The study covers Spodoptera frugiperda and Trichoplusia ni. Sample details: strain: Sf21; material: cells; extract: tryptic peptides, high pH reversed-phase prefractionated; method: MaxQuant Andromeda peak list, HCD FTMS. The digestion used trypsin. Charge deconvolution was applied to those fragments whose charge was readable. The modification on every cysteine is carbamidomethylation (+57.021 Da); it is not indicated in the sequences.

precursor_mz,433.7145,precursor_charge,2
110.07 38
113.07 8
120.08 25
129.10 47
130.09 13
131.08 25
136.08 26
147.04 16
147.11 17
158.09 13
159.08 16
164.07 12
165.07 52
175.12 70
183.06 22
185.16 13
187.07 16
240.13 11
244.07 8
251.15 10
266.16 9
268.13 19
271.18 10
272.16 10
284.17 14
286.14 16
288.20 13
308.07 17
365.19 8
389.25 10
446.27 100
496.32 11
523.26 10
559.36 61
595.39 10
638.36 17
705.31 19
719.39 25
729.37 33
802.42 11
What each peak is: 158.09: y1-NH3 | 175.12: y1 | 244.07: b2-CH4SO | 271.18: y2-NH3 | 272.16: internal LGT | 288.20: y2 | 308.07: b2 | 389.25: y3 | 446.27: y4 | 559.36: y5 | 719.39: y6
Sequence: M[+15.9949]CLGTLR, 0.99
Modifications: oxidation on M1
Theoretical neutral mass: 865.4150 Da
Share of listed intensity explained: 38%
Cleavages seen: 6 of 6
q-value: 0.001
Order not shown by the fragments: none